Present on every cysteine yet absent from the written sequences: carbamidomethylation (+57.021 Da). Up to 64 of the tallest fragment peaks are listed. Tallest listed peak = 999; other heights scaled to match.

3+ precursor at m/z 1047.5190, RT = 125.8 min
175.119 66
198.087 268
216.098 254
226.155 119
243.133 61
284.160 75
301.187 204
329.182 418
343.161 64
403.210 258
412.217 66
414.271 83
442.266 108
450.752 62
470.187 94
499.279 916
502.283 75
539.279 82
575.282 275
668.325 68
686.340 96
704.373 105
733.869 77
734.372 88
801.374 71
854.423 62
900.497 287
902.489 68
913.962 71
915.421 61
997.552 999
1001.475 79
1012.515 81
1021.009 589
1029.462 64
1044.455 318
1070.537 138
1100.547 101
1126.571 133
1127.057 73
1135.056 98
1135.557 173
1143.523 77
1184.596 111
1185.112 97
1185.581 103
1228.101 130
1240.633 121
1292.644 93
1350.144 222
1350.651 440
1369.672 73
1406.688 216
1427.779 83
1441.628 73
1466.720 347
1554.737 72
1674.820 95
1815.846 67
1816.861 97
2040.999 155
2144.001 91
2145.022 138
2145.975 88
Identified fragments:
175.12  y1 +R
403.21  y3 +PM
502.28  y4 +V
704.37  y6 +TT
900.50  y8 +PV
450.75  y8^2
997.55  y9 +P
499.28  y9^2
1240.63  y11 +NE
1369.67  y12 +E
1466.72  y13 +P
733.87  y13^2
1815.85  y16 +GEY
2041.00  y18 +PK
1021.01  y18^2
1070.54  y19^2 +V
1135.06  y20^2 +E
1184.60  y21^2 +V
1228.10  y22^2 +S
1292.64  y23^2 +E
1350.14  y24^2 +D
1406.69  y25^2 +I
216.10  b3 +GSA
329.18  b4 +L
442.27  b5 +I
686.34  b7 +DE
1001.48  b10 +SVE
1100.55  b11 +V
1674.82  b16
2144.00  b20
243.13  y4-NH3^2
198.09  b3-H2O
539.28  b6-H2O
668.33  b7-H2O
854.42  b9-H2O
301.19  a4
414.27  a5
226.16  int PK
412.22  int PKGE
470.19  int PENE
575.28  int PKGEY
734.37  y13^2 iso1
1135.56  y20^2 iso1
1350.65  y24^2 iso1
1816.86  y16 iso1
2145.02  b20 iso1
Ranked matches:
1. GSALIDESVEVPKGEYPENEPPVTTVPMR | 99%
Modifications: none
Formula: C137H218N34O48S
Share of listed intensity explained: 84%
Protein: 7-cyano-7-deazaguanine synthase (queC, O67003)
Protein positions: 74-102
Protein's organism: Aquifex aeolicus
Precursor neutral mass: 3139.535 Da

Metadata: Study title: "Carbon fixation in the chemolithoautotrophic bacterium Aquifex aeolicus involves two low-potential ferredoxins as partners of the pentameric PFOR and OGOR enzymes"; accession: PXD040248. The sample is from Aquifex aeolicus. Conditions of this sample: strain: VF5; material: cells; medium: SME mineral medium with thiosulfate under H2/CO2; time: late exponential phase; extract: total protein extract (5% SDS), S-Trap digestion. Digestion of the proteins employed trypsin. Peptides were fragmented with HCD and the spectra were recorded on Q Exactive.